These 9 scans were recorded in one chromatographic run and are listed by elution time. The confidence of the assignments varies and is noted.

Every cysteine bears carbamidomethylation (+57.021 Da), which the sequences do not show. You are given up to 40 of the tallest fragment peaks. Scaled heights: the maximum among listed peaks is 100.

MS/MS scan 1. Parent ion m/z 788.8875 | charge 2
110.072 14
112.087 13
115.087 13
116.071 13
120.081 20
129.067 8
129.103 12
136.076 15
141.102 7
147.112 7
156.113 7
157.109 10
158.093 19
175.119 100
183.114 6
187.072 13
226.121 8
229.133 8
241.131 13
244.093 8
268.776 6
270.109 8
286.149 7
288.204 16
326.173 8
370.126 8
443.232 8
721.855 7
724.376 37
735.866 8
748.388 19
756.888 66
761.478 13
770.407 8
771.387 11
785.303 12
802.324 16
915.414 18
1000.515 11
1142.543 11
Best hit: REEEEELINM(ox)LR
Assignment confidence: confident
Peak annotations: 175.119 y_1, 288.204 y_2, 286.149 b_2, 802.324 b_6, 915.414 b_7, 1142.543 b_9, 157.109 y_1-H2O, 158.093 y_1-NH3, 785.303 b_6-NH3, 756.888 prec-CH4SO^2, 112.087 R-NH3 immonium

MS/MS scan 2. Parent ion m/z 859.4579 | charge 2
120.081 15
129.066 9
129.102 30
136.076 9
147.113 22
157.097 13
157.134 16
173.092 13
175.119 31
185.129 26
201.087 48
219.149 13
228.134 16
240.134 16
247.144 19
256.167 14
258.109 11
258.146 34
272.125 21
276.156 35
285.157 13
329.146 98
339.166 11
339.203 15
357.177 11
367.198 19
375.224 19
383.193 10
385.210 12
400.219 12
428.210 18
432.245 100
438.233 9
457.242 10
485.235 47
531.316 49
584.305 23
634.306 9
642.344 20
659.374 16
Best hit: LAEAAVTVDTLSAEAEK
Assignment confidence: fairly confident
Peak annotations: 147.113 y_1, 276.156 y_2, 634.306 y_6, 185.129 b_2, 385.210 b_4, 129.102 y_1-H2O, 258.146 y_2-H2O, 367.198 b_4-H2O, 438.233 b_5-H2O, 157.134 a_2

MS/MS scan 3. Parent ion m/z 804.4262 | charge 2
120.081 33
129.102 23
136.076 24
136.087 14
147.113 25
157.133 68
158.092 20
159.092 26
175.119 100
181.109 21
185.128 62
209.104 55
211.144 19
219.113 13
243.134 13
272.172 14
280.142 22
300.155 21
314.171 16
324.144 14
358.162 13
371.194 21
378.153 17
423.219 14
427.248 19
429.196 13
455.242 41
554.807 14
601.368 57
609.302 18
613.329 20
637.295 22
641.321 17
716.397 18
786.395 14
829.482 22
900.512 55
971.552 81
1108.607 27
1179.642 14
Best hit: ALEDAHAALDLALER
Assignment confidence: confident
Peak annotations: 175.119 y_1, 601.368 y_5, 716.397 y_6, 829.482 y_7, 900.512 y_8, 971.552 y_9, 1108.607 y_10, 554.807 y_10^2, 1179.642 y_11, 185.128 b_2, 314.171 b_3, 429.196 b_4, 637.295 b_6, 158.092 y_1-NH3, 157.133 a_2, 609.302 a_6, 181.109 int. AH-CO, 209.104 int. AH, 243.134 int. LE, 280.142 int. AHA, 300.155 int. ALD, 358.162 int. LED, 371.194 int. AALD

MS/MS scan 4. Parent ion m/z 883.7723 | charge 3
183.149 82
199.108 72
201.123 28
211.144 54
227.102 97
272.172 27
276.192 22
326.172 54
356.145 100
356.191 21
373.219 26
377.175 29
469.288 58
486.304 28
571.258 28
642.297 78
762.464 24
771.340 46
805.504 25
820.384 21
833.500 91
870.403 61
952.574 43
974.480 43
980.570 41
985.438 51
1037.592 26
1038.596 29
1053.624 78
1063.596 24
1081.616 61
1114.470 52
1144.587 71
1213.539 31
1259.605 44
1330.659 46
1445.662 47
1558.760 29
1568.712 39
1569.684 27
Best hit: AAGLRPPVAFTPEEVEDVEAGHSDR
Assignment confidence: confident
Peak annotations: 377.175 y_3, 571.258 y_5, 642.297 y_6, 771.340 y_7, 870.403 y_8, 985.438 y_9, 1114.470 y_10, 1213.539 y_11, 469.288 b_5, 762.464 b_8, 833.500 b_9, 980.570 b_10, 1081.616 b_11, 373.219 b_8-NH3^2, 1063.596 b_11-H2O, 805.504 a_9, 952.574 a_10, 1053.624 a_11, 356.145 int. PEE

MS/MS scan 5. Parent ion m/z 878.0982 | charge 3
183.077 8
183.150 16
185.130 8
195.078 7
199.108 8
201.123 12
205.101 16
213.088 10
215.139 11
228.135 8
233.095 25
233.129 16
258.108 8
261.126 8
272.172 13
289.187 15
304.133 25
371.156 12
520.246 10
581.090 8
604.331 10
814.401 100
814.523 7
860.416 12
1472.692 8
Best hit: TMALVSEAGDDETPLQEQLTDVAAK
Assignment confidence: tentative
Peak annotations: 289.187 y_3, 604.331 y_6, 233.095 b_2, 304.133 b_3, 860.416 b_9, 201.123 y_2-NH3, 205.101 a_2, 258.108 int. EAG

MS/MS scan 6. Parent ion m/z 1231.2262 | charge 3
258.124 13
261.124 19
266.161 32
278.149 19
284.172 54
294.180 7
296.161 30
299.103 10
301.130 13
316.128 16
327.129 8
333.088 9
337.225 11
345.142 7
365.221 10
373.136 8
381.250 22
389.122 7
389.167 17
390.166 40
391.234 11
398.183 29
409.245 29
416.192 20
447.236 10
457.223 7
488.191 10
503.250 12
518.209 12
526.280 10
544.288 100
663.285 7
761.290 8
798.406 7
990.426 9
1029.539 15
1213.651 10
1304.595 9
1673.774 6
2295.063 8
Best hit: MAWENETQPPTLPYEICNNVCDGIESVPYHK
Assignment confidence: fairly confident
Peak annotations: 284.172 y_2, 447.236 y_3, 544.288 y_4, 1029.539 y_9, 1304.595 y_11, 389.167 b_3, 518.209 b_4, 761.290 b_6, 266.161 y_2-H2O, 526.280 y_4-H2O, 278.149 int. PPT-H2O, 296.161 int. PPT, 327.129 int. NET-H2O, 333.088 int. CDG, 345.142 int. NET, 373.136 int. ENE, 389.122 int. CNN, 390.166 int. PYE, 398.183 int. PYH, 409.245 int. PPTL, 488.191 int. CNNV, 503.250 int. LPYE, 663.285 int. PYEIC

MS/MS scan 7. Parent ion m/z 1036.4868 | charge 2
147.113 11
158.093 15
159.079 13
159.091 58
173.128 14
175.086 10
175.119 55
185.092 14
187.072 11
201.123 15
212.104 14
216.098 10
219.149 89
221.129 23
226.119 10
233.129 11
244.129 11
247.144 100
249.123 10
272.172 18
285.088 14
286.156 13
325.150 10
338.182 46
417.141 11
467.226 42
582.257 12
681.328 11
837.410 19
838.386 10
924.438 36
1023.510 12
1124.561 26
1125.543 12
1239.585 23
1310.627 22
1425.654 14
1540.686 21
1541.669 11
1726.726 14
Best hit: VFVWDDADTVSGVVDEYR
Assignment confidence: confident
Peak annotations: 175.119 y_1, 338.182 y_2, 467.226 y_3, 582.257 y_4, 681.328 y_5, 837.410 y_7, 924.438 y_8, 1023.510 y_9, 1124.561 y_10, 1239.585 y_11, 1310.627 y_12, 1425.654 y_13, 1540.686 y_14, 247.144 b_2, 158.093 y_1-NH3, 219.149 a_2, 173.128 int. TV-CO, 187.072 int. DA, 201.123 int. TV, 226.119 int. VSG-H2O, 244.129 int. VSG, 286.156 int. VW, 417.141 int. WDD, 159.091 W immonium

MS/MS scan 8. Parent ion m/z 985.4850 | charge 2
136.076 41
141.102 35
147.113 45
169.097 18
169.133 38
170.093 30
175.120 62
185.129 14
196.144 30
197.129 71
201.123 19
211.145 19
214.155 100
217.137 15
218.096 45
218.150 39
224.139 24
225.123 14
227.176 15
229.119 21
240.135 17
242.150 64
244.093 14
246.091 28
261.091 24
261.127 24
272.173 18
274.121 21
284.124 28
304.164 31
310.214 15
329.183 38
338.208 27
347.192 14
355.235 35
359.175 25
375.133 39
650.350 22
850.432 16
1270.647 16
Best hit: QLIMENM(ox)LMAEGFVEAK
Assignment confidence: leaning
Alternative assignments: QLIMENMLM(ox)AEGFVEAK (doubtful)
The fragments leave the site open.
Peak annotations (best match): 147.113 y_1, 218.150 y_2, 347.192 y_3, 650.350 y_6, 850.432 y_8, 242.150 b_2, 355.235 b_3, 201.123 y_2-NH3, 329.183 y_3-H2O, 224.139 b_2-H2O, 225.123 b_2-NH3, 338.208 b_3-NH3, 214.155 a_2, 304.164 int. GFV, 375.133 int. MEN

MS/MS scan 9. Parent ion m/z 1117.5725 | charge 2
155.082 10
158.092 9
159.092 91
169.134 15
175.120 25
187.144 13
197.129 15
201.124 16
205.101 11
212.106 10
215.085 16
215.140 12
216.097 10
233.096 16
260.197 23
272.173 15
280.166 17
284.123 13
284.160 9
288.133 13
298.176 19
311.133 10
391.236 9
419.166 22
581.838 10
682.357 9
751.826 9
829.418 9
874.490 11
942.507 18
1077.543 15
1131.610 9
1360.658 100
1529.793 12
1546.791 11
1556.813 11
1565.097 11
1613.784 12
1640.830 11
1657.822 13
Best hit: MTADLFIERPADPVTWMIK
Assignment confidence: fairly confident
Peak annotations: 260.197 y_2, 391.236 y_3, 874.490 y_7, 233.096 b_2, 1077.543 b_9, 1360.658 b_12, 1657.822 b_15, 829.418 b_15^2, 215.085 b_2-H2O, 205.101 a_2, 169.134 int. PV-CO, 197.129 int. PV, 201.124 int. VT, 280.166 int. PVT-H2O, 284.123 int. PAD, 288.133 int. TW, 298.176 int. PVT, 159.092 W immonium

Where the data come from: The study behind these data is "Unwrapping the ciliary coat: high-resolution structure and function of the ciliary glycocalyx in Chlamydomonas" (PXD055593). Derived from Chlamydomonas reinhardtii. Isolated cilia lysed in Tris/SDS buffer with sonication, 60 µg protein digested with trypsin and desalted; nano-LC on a 50 cm C18 column, Q Exactive HF, in-source collision-induced dissociation MS/MS for N-glycopeptide identification. Experimental condition: strain: M32; genotype: wild type; material: isolated cilia. Proteins were proteolysed with trypsin. Instrument and fragmentation method: Q Exactive HF, HCD.